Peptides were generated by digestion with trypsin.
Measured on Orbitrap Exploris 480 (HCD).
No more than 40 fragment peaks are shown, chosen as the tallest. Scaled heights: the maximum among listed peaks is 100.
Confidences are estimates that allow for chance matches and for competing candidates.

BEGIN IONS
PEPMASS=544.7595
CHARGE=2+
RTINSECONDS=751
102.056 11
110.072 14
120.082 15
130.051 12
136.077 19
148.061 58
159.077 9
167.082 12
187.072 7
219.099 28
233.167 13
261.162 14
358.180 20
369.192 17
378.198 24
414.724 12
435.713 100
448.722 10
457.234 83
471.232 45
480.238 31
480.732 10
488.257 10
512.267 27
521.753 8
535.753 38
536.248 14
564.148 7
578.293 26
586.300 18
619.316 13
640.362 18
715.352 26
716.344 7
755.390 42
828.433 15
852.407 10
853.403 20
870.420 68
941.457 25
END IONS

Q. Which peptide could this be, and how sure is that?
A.
- [Gln->pyro-Glu]-QMLRKDDAE - 99%

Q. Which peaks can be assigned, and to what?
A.
| m/z | ion |
|---|---|
| 148.061 | y1 |
| 219.099 | y2 |
| 512.267 | b4 |
| 640.362 | b5 |
| 755.390 | b6 |
| 378.198 | b6++ |
| 870.420 | b7 |
| 435.713 | b7++ |
| 941.457 | b8 |
| 471.232 | b8++ |
| 130.051 | y1-H2O |
| 828.433 | y7-H2O |
| 480.238 | y8-H2O++ |
| 480.732 | y8-NH3++ |
| 369.192 | b6-H2O++ |
| 852.407 | b7-H2O |
| 535.753 | parent-H2O++ |
| 536.248 | parent-NH3++ |
| 159.077 | DA-CO internal |
| 187.072 | DA internal |
| 102.056 | E immonium |

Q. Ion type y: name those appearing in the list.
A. y1 and y2.

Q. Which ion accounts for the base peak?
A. You are looking at b7++ at m/z 435.713, which corresponds to the first 7 residues (QMLRKDD), charge 2+.